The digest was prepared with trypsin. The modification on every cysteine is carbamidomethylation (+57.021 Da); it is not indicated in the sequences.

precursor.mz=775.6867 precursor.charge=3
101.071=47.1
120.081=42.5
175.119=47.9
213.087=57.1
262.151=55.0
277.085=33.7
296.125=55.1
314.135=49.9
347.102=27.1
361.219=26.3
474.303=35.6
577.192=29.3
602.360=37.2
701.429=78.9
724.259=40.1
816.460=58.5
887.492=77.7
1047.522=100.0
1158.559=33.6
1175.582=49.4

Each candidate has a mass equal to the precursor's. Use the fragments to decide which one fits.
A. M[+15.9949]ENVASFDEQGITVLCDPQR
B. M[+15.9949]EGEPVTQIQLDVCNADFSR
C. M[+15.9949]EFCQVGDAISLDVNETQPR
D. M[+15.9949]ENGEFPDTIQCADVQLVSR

D, peptide M[+15.9949]ENGEFPDTIQCADVQLVSR. A count of matched b and y ions gives 2 for A, 3 for B, 3 for C and 13 for D.

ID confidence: very high, 99%
Peak identities: 175.119 y1+; 262.151 y2+; 361.219 y3+; 474.303 y4+; 602.360 y5+; 701.429 y6+; 816.460 y7+; 887.492 y8+; 1047.522 y9+; 1175.582 y10+; 277.085 b2+; 577.192 b5+; 724.259 b6+; 1158.559 y10-NH3+; 213.087 b2-CH4SO+; 296.125 PDT-H2O internal; 314.135 PDT internal; 347.102 CAD internal; 101.071 imm(Q); 120.081 imm(F)